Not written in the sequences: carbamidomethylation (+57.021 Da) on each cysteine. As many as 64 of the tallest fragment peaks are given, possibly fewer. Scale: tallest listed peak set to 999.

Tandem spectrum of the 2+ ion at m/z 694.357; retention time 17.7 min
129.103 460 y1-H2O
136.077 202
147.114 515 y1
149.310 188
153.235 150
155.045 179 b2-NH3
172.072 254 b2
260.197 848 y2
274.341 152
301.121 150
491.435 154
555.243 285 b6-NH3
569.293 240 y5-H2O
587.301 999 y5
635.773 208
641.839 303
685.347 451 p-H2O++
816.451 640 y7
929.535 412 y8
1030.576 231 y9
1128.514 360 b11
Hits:
- GNEGTITKPDDLK: 99%
Modified residues: none
Calculated mass: 1386.6991 Da
Bonds covered: 7 of 12
Measured neutral mass: 1386.699 Da
Residues the ladder does not order: G1-N2, E3-G4, T7-K8, P9-D11

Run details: The proteins were cleaved with trypsin. Instrument: LTQ Orbitrap Elite; fragmentation: HCD.